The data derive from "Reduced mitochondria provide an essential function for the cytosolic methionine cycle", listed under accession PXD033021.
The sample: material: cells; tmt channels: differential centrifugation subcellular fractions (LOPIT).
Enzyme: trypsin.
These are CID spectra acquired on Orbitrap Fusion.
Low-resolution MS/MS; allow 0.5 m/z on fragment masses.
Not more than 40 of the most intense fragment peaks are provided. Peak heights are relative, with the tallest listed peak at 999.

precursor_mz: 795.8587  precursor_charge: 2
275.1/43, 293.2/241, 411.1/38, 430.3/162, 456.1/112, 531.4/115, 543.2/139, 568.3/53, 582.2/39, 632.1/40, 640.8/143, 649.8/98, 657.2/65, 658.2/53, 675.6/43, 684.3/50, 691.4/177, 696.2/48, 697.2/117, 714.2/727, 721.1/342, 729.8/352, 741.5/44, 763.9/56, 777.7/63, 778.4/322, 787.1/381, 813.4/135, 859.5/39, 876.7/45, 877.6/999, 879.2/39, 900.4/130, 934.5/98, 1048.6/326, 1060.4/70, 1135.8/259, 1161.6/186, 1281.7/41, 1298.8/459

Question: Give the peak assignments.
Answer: y2-H2O at 275.1, y2 at 293.2, b2 at 430.3, y3 at 456.1, b3 at 531.4, y4 at 543.2, y5 at 657.2, b4 at 691.4, y6-H2O at 696.2, y6-NH3 at 697.2, y6 at 714.2, b5 at 778.4, precursor-H2O²⁺ at 787.1, y7 at 813.4, b6-H2O at 859.5, b6 at 877.6, y8 at 900.4, b7 at 934.5, b8 at 1048.6, y9 at 1060.4, b9 at 1135.8, y10 at 1161.6, b10-NH3 at 1281.7, b10 at 1298.8

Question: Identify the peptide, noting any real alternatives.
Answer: [TMT6plex]-TVTC[Carbamidomethyl]SVGNSYC[Carbamidomethyl]N
Estimated confidence: firm, 99%
Other possibilities: n/a